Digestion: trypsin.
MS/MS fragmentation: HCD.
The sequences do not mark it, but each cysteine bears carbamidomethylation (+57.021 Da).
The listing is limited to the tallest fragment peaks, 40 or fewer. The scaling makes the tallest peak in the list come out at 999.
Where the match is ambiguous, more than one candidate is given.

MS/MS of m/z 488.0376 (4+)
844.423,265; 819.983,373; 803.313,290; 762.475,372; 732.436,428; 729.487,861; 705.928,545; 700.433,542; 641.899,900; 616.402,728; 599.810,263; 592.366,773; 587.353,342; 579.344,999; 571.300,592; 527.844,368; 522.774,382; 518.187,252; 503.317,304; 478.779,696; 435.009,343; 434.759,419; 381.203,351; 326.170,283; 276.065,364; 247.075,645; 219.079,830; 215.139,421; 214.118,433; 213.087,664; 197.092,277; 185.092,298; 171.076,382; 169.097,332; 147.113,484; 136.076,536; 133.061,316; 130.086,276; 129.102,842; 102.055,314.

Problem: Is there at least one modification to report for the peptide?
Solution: No reportable modification.

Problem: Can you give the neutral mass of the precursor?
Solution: 1948.121 Da; that is (m/z − 1.00728) times 4.

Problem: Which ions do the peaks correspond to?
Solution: 102.055 [Imm-E], 129.102 [y1-18], 130.086 [y1-17], 147.113 [y1], 197.092 [b2-17], 214.118 [b2], 326.170 [int(PDL)], 434.759 [y15(4+)], 435.009 [y15(4+)+i], 527.844 [y9(2+)], 579.344 [y15(3+)], 592.366 [y10(2+)], 641.899 [y11(2+)], 705.928 [y12(2+)], 762.475 [y13(2+)], 819.983 [y14(2+)]

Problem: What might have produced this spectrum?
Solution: VNPDLQVEVKPSIRARK
ID confidence: 99%